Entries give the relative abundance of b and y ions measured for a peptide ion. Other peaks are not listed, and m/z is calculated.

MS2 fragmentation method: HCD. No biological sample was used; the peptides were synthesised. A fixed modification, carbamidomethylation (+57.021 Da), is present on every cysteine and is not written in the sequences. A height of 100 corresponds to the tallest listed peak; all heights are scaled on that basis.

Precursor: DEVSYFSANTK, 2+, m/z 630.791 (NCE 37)
moz=147.113, I=4, assignment=y1
moz=245.077, I=100, assignment=b2
moz=248.160, I=11, assignment=y2
moz=344.145, I=7, assignment=b3
moz=362.203, I=18, assignment=y3
moz=431.177, I=2, assignment=b4
moz=433.241, I=11, assignment=y4
moz=520.273, I=19, assignment=y5
moz=667.341, I=17, assignment=y6
moz=830.404, I=7, assignment=y7
moz=917.436, I=15, assignment=y8
moz=1016.505, I=3, assignment=y9

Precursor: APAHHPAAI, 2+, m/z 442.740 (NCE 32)
moz=132.102, I=38, assignment=y1
moz=169.097, I=57, assignment=b2
moz=203.139, I=37, assignment=y2
moz=240.134, I=26, assignment=b3
moz=257.630, I=7, assignment=b5++
moz=274.176, I=4, assignment=y3
moz=306.156, I=100, assignment=b6++
moz=323.177, I=15, assignment=y6++
moz=341.675, I=93, assignment=b7++
moz=371.229, I=35, assignment=y4
moz=377.193, I=28, assignment=b4
moz=407.222, I=39, assignment=y8++
moz=508.288, I=13, assignment=y5
moz=514.252, I=72, assignment=b5
moz=611.305, I=15, assignment=b6
moz=645.347, I=9, assignment=y6
moz=682.342, I=33, assignment=b7
moz=716.384, I=21, assignment=y7
moz=753.379, I=9, assignment=b8
moz=813.437, I=14, assignment=y8

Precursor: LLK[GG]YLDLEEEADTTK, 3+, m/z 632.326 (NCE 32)
moz=147.113, I=14, assignment=y1
moz=227.175, I=21, assignment=b2
moz=248.160, I=23, assignment=y2
moz=349.208, I=41, assignment=y3
moz=373.234, I=1, assignment=b5++
moz=397.182, I=1, assignment=y7++
moz=430.747, I=6, assignment=b6++
moz=464.235, I=34, assignment=y4
moz=469.313, I=35, assignment=b3
moz=487.289, I=2, assignment=b7++
moz=535.272, I=62, assignment=y5
moz=632.377, I=21, assignment=b4
moz=664.315, I=59, assignment=y6
moz=745.461, I=12, assignment=b5
moz=793.357, I=100, assignment=y7
moz=834.902, I=5, assignment=y13++
moz=860.488, I=41, assignment=b6
moz=891.444, I=2, assignment=y14++
moz=922.400, I=54, assignment=y8
moz=973.572, I=14, assignment=b7
moz=1035.484, I=12, assignment=y9
moz=1102.614, I=4, assignment=b8
moz=1150.511, I=13, assignment=y10
moz=1263.595, I=9, assignment=y11
moz=1426.658, I=4, assignment=y12